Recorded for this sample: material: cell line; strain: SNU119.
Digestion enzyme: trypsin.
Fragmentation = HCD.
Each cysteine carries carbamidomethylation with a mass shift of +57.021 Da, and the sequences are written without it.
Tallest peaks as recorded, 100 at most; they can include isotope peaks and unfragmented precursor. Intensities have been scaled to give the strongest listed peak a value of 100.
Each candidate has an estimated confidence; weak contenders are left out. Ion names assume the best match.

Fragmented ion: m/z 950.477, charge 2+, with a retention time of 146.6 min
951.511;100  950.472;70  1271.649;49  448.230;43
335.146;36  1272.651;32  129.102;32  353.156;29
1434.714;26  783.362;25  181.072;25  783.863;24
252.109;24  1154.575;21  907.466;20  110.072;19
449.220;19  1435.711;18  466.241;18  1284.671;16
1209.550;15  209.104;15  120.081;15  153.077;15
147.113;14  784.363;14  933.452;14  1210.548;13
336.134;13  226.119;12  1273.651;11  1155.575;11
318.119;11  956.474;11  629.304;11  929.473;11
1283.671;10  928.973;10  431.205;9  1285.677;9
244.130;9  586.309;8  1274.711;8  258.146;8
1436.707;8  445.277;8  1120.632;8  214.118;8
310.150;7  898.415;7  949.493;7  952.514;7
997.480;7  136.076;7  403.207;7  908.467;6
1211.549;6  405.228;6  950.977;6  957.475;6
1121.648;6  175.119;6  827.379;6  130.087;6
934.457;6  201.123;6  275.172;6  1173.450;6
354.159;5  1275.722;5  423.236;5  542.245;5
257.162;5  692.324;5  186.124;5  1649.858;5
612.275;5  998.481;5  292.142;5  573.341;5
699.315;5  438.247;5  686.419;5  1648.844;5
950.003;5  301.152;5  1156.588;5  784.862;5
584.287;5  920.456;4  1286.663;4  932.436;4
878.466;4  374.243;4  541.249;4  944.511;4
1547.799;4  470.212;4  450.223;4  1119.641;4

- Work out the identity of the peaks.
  [(110.072, "immonium H"), (129.102, "y1-H2O"), (130.087, "y1-NH3"), (136.076, "immonium Y"), (147.113, "y1"), (153.077, "a1"), (181.072, "b1"), (252.109, "b2"), (257.162, "y2-H2O"), (258.146, "y2-NH3"), (275.172, "y2"), (335.146, "b3-H2O"), (353.156, "b3"), (354.159, "b3 isotope"), (374.243, "y3"), (438.247, "a4"), (445.277, "y4"), (448.230, "b4-H2O"), (466.241, "b4"), (573.341, "y5"), (629.304, "b5"), (686.419, "y6"), (699.315, "internal PTEEEL"), (944.511, "y8"), (950.472, "p^2"), (950.977, "p^2 isotope"), (1271.649, "y11"), (1272.651, "y11 isotope"), (1273.651, "y11 2nd isotope"), (1434.714, "y12"), (1435.711, "y12 isotope"), (1436.707, "y12 2nd isotope"), (1547.799, "y13"), (1648.844, "y14"), (1649.858, "y14 isotope")]

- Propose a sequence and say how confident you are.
  (+43.01)-HATIYPTEEELQAVQK
Confidence: 99%
Competing matches: n/a

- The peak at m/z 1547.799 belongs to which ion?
  Ion y13 is the peak at m/z 1547.799: the last 13 residues (IYPTEEELQAVQK), charge 1+.

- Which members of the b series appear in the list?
  b1, b2, b3, b4 and b5.